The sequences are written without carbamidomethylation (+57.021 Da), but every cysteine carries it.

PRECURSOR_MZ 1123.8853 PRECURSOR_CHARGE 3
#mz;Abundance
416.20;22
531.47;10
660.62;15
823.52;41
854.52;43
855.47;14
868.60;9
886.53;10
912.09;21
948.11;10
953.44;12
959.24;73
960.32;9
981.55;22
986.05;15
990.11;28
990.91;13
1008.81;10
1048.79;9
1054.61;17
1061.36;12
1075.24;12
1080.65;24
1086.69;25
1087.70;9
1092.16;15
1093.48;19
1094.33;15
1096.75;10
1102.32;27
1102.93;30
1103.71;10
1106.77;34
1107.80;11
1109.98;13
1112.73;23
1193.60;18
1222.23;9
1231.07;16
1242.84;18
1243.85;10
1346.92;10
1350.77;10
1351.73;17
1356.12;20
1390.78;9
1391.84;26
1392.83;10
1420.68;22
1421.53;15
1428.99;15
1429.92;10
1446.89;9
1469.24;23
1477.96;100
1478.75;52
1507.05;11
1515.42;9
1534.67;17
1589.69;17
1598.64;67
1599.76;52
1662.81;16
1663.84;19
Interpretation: unidentified

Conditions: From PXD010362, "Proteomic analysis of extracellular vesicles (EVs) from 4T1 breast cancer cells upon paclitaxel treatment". The sample derives from Mus musculus. Sample conditions: strain: 4T1; material: extracellular vesicles; treatment: vehicle (cremophor); time: 72 h; medium: EV-depleted medium with 5% FBS. Data were collected on LTQ Orbitrap Elite. Fragment m/z values are accurate only to about 0.5.